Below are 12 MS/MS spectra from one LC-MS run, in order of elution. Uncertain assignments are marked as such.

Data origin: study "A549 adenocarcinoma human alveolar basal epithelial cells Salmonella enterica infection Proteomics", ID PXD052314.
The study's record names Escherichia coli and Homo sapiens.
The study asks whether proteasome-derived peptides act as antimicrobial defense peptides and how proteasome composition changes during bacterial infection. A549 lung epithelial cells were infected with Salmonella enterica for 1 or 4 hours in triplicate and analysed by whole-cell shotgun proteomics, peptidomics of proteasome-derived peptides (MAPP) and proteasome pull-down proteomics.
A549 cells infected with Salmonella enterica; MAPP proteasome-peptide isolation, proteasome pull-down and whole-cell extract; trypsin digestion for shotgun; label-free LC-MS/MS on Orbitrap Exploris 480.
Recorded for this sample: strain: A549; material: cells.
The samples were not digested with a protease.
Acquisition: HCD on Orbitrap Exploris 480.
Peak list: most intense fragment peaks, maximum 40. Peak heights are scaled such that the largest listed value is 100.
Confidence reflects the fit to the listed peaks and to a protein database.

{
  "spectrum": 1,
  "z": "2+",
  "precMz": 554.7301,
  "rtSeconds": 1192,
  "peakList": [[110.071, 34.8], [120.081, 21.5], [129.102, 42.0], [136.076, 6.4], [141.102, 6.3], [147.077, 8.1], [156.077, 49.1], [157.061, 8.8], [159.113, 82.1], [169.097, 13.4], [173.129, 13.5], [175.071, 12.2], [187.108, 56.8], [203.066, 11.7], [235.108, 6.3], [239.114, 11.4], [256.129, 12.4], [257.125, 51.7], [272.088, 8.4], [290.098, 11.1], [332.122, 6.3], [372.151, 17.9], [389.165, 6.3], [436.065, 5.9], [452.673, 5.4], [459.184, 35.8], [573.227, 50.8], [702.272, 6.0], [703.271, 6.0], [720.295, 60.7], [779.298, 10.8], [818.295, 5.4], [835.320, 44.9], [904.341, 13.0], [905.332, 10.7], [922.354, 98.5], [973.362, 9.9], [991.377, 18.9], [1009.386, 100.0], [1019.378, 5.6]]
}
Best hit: VSSDFNSDTH
Probability correct: 99%
Modifications: none; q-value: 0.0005; Order not shown by the fragments: none
Assigned peaks: 110.071 (Imm-H) | 120.081 (Imm-F) | 147.077 (internal SS-CO) | 156.077 (y1) | 157.061 (internal SS-H2O) | 159.113 (a2) | 169.097 (b2-H2O) | 175.071 (internal SS) | 187.108 (b2) | 203.066 (internal SD) | 239.114 (y2-H2O) | 256.129 (b3-H2O) | 257.125 (y2) | 272.088 (internal SSD-H2O) | 290.098 (internal SSD) | 372.151 (y3) | 389.165 (b4) | 452.673 (y8-H2O++) | 459.184 (y4) | 573.227 (y5) | 703.271 (y6-NH3) | 720.295 (y6) | 818.295 (y7-NH3) | 835.320 (y7) | 904.341 (y8-H2O) | 905.332 (y8-NH3) | 922.354 (y8) | 991.377 (y9-H2O) | 1009.386 (y9)

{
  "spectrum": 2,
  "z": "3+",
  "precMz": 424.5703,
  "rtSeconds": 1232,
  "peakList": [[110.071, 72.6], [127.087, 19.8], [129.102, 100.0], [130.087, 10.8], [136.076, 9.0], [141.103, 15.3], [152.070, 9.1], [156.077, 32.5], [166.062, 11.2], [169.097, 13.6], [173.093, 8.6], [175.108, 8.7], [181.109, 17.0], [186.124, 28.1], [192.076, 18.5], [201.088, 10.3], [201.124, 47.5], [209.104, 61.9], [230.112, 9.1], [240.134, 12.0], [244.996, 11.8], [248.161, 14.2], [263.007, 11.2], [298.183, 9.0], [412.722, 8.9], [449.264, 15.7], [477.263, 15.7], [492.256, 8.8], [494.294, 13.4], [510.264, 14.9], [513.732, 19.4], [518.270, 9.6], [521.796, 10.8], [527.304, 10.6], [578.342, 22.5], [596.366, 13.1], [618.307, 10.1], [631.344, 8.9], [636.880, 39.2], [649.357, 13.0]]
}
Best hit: TTVHAITATQKT
Probability correct: 90%
Modifications: none; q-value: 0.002; Order not shown by the fragments: T1-A5, T7-A8, T9-Q10, K11-T12
Assigned peaks: 110.071 (Imm-H) | 175.108 (a2) | 248.161 (y2) | 477.263 (y4) | 492.256 (b5-H2O) | 510.264 (b5) | 631.344 (y6-H2O) | 649.357 (y6)

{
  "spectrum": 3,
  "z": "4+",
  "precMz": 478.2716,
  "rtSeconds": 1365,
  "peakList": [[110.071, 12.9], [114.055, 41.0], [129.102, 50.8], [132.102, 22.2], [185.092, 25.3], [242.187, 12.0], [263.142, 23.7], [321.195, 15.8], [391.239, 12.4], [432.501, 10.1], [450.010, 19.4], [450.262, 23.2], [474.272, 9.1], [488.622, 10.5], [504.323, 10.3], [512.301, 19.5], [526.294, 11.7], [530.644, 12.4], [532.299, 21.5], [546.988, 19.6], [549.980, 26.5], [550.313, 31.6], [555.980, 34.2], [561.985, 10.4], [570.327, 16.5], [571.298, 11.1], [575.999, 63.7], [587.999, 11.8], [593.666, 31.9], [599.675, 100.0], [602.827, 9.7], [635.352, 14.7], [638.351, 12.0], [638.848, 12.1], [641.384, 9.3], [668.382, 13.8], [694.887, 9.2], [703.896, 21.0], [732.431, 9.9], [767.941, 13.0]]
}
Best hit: (ac)-AASAKRKQEEKHLKML
Probability correct: 99%
Modifications: acetylation on the N-terminus; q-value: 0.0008; Order not shown by the fragments: A4-E10
Assigned peaks: 110.071 (Imm-H) | 114.055 (b1) | 132.102 (y1) | 185.092 (b2) | 242.187 (internal LK) | 263.142 (y2) | 321.195 (y5++) | 391.239 (y3) | 450.010 (y15++++) | 450.262 (y15++++ 13C) | 504.323 (y4) | 546.988 (y13+++) | 549.980 (b14+++) | 550.313 (b14+++ 13C) | 571.298 (b10++) | 575.999 (y14+++) | 593.666 (b15+++) | 599.675 (y15+++) | 635.352 (b11++) | 641.384 (y5)

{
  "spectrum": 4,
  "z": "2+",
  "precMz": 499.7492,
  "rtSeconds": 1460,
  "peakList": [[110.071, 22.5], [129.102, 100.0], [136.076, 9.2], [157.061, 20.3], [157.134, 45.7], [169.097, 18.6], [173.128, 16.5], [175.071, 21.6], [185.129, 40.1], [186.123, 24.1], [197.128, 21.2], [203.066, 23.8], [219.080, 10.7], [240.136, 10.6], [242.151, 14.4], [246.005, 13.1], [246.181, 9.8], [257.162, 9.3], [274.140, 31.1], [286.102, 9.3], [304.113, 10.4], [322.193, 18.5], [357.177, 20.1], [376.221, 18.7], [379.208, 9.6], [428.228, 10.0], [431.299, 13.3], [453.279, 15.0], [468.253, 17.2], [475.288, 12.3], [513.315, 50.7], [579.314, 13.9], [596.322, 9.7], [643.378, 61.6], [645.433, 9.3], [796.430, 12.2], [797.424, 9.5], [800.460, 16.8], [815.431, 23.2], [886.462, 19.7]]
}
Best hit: SDTVQHLQA
Probability correct: 99%
Modifications: none; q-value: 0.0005; Order not shown by the fragments: S1-D2, H6-A9
Assigned peaks: 110.071 (Imm-H) | 175.071 (a2) | 203.066 (b2) | 286.102 (b3-H2O) | 304.113 (b3) | 468.253 (y4) | 596.322 (y5) | 796.430 (y7)
Another precursor seems to contribute: LAGDPAVGKTA (2+), giving 185.129 (b2) | 242.151 (b3) | 357.177 (b4) | 376.221 (y4) | 475.288 (y5) | 643.378 (y7) | 886.462 (y10)

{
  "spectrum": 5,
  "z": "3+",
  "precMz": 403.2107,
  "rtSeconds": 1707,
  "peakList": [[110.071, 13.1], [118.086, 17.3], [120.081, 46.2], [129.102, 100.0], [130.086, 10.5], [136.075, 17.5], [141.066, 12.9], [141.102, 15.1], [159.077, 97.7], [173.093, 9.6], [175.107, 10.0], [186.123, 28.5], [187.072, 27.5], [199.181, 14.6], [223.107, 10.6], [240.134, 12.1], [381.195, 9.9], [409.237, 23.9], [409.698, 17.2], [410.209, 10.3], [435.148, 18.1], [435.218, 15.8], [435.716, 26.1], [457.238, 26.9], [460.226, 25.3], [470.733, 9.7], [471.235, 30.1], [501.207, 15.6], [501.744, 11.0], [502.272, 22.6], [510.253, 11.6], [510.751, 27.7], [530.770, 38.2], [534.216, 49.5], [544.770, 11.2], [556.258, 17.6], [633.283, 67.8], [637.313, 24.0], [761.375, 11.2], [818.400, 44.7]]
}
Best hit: KEMIKSGMNVA
Probability correct: 60%
Assigned peaks: 240.134 (b2-H2O) | 501.744 (b9-NH3++) | 502.272 (b4) | 510.253 (b9++)

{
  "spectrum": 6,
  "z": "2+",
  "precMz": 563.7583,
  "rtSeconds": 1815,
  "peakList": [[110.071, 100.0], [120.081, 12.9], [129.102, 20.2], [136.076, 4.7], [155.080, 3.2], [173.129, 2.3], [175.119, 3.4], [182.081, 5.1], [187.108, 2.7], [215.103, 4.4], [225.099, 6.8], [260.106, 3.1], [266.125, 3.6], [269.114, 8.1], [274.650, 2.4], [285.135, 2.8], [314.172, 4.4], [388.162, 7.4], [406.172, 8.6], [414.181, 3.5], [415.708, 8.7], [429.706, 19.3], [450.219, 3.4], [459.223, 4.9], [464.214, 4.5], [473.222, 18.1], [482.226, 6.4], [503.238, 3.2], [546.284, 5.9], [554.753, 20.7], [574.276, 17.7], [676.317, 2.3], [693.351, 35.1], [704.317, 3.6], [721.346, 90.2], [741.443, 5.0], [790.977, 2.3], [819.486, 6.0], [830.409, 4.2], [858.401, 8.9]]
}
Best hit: RTGGMAFHSY
Probability correct: 99%
Modifications: none; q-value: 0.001; Order not shown by the fragments: R1-M5
Assigned peaks: 110.071 (Imm-H) | 120.081 (Imm-F) | 136.076 (Imm-Y) | 182.081 (y1) | 225.099 (internal HS) | 260.106 (internal GMA) | 269.114 (y2) | 285.135 (internal FH) | 388.162 (y3-H2O) | 406.172 (y3) | 429.706 (b8++) | 464.214 (b9-H2O++) | 473.222 (b9++) | 503.238 (b5) | 546.284 (a6) | 554.753 (precursor-H2O++) | 574.276 (b6) | 693.351 (a7) | 704.317 (b7-NH3) | 721.346 (b7) | 830.409 (a8) | 858.401 (b8)

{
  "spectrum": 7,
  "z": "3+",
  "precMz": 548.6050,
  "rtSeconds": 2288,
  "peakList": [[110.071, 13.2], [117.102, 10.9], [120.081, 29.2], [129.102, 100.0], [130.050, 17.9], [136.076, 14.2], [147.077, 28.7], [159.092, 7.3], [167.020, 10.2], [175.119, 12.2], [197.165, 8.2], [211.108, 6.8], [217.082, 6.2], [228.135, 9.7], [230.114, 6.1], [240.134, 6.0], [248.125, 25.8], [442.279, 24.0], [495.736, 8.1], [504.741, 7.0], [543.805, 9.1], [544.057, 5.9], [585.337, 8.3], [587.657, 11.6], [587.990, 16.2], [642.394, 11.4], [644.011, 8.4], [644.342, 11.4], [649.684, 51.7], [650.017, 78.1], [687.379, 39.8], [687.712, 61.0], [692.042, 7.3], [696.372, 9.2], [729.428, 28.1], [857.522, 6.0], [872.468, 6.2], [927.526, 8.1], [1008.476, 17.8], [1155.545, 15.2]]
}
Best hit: (ac)-SKPHSEAGTAFIQTQ
Probability correct: 90%
Modifications: acetylation on the N-terminus; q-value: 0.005; Order not shown by the fragments: K2-A10, I12-Q13
Assigned peaks: 110.071 (Imm-H) | 120.081 (Imm-F) | 130.050 (b1) | 147.077 (y1) | 230.114 (y2-H2O) | 240.134 (b2-H2O) | 248.125 (y2) | 495.736 (b10-H2O++) | 504.741 (b10++) | 1008.476 (b10) | 1155.545 (b11)

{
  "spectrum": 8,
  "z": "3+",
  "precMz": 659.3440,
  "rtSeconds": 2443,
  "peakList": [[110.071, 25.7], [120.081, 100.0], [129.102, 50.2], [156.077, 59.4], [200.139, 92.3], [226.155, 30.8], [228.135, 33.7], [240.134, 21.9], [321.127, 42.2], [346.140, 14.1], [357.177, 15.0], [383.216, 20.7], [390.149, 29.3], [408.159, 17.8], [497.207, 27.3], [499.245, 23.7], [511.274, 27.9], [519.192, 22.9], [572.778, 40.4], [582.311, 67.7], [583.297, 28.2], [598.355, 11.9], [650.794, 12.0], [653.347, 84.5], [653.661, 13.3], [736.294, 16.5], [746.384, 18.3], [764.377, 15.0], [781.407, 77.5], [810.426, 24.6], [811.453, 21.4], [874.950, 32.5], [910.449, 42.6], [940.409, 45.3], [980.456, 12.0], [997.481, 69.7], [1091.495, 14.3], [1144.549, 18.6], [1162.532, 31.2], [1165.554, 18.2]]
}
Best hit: NLEKIVNPKGEEKPSMY
Probability correct: 90%
Modifications: none; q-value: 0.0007; Order not shown by the fragments: N1-L2, V6-N7, P8-K9, G10-K13, P14-Y17
Assigned peaks: 200.139 (a2) | 228.135 (b2) | 357.177 (b3) | 497.207 (y4) | 598.355 (b5) | 746.384 (y13++) | 810.426 (y14++) | 874.950 (y15++) | 940.409 (y8) | 1165.554 (y10)

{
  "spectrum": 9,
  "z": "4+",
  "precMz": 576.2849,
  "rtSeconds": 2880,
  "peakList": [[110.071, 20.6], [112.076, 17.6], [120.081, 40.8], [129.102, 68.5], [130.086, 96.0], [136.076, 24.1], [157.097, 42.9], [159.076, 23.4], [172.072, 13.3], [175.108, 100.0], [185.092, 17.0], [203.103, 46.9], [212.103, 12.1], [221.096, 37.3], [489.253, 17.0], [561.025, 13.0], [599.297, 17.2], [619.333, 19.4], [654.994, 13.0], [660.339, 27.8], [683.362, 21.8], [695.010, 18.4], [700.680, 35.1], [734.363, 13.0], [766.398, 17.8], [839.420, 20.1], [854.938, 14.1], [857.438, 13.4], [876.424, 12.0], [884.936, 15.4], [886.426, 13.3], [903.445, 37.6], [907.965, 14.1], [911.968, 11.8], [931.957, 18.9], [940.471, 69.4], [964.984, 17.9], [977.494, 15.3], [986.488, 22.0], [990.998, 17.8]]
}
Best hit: TTGNNTVRFNPNFYRNGKVC
Probability correct: 90%
Modifications: none; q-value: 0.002; Order not shown by the fragments: G3-N4, V7-N10, P11-N12, Y14-K18, V19-C20
Assigned peaks: 120.081 (Imm-F) | 136.076 (Imm-Y) | 175.108 (a2) | 185.092 (b2-H2O) | 203.103 (b2) | 221.096 (y2) | 599.297 (y10++) | 700.680 (y18+++) | 734.363 (y19+++) | 839.420 (y7) | 857.438 (y14++) | 907.965 (y15++) | 964.984 (y16++) | 986.488 (y8)

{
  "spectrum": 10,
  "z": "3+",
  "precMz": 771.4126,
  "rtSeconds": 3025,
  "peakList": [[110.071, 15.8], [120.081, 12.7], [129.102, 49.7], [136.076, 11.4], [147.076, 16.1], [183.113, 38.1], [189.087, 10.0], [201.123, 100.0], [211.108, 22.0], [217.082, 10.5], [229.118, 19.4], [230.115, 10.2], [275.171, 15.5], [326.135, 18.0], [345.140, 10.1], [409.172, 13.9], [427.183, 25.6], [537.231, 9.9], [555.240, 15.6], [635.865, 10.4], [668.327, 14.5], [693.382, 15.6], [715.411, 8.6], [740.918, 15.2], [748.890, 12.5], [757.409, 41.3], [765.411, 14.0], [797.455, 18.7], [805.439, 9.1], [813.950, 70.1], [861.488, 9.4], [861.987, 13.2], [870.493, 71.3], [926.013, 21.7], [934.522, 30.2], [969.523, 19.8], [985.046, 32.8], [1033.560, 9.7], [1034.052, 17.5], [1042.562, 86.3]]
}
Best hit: EVDTQLLQDAARKEALQQKQ
Probability correct: 99%
Modifications: none; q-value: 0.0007; Order not shown by the fragments: E1-V2, A10-E14, A15-Q18
Assigned peaks: 147.076 (y1) | 189.087 (internal DT-CO) | 201.123 (a2) | 211.108 (b2-H2O) | 217.082 (internal DT) | 229.118 (b2) | 230.115 (internal TQ) | 275.171 (y2) | 326.135 (b3-H2O) | 345.140 (internal DTQ) | 427.183 (b4-H2O) | 555.240 (b5-H2O) | 635.865 (y11++) | 668.327 (b6-H2O) | 693.382 (y12++) | 715.411 (y6) | 748.890 (y13-NH3++) | 757.409 (y13++) | 765.411 (precursor-H2O+++) | 805.439 (y14-NH3++) | 813.950 (y14++) | 861.488 (y15-H2O++) | 861.987 (y15-NH3++) | 870.493 (y15++) | 926.013 (y16-NH3++) | 934.522 (y16++) | 985.046 (y17++) | 1033.560 (y18-H2O++) | 1034.052 (y18-NH3++) | 1042.562 (y18++)

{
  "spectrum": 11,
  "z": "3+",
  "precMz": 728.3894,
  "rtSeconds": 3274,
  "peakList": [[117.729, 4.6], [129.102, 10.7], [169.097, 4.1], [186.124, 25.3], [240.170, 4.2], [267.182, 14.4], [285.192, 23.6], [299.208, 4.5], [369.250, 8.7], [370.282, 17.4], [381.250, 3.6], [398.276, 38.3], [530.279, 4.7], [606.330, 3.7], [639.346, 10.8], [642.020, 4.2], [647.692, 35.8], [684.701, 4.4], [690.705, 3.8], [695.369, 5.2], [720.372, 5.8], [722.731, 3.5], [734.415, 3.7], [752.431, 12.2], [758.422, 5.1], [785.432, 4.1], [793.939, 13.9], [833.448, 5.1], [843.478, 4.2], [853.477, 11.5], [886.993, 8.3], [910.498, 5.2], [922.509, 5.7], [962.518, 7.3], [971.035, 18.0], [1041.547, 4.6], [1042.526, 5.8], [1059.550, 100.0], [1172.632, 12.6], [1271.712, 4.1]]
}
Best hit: (ac)-AEPASVAAESLAGSRARAARTV
Probability correct: 90%
Modifications: acetylation on the N-terminus; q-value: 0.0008; Order not shown by the fragments: A8-V22
Assigned peaks: 647.692 (y20+++) | 690.705 (y21+++) | 758.422 (y15++) | 785.432 (y16-NH3++) | 793.939 (y16++) | 843.478 (y17++) | 886.993 (y18++) | 922.509 (y19++) | 962.518 (y20-NH3++) | 971.035 (y20++)
Another precursor seems to contribute: GKVIPELNGKLTGM (2+), giving 186.124 (b2) | 285.192 (b3) | 398.276 (b4) | 606.330 (y6) | 720.372 (y7) | 1059.550 (y10) | 1172.632 (y11) | 1271.712 (y12)

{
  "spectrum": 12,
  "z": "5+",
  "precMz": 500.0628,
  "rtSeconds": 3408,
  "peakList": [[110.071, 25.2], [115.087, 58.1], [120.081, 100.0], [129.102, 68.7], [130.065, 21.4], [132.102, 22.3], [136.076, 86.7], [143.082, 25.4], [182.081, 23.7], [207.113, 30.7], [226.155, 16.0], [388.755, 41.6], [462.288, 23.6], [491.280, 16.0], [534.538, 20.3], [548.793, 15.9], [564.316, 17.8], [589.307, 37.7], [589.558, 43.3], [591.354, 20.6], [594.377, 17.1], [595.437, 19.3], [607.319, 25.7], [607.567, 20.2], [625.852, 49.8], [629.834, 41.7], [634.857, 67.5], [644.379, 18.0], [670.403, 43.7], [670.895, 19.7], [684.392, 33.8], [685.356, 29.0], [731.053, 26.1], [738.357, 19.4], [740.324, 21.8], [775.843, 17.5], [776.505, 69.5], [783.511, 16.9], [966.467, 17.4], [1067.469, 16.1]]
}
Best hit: AAYGHFGRDSFPWEVPKKLKY
Probability correct: 90%
Modifications: none; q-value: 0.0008; Order not shown by the fragments: G4-F11, P12-V15, P16-K20
Assigned peaks: 110.071 (Imm-H) | 115.087 (a2) | 120.081 (Imm-F) | 136.076 (Imm-Y) | 143.082 (b2) | 182.081 (y1) | 388.755 (y6++) | 644.379 (y10++) | 731.053 (y18+++) | 776.505 (y6)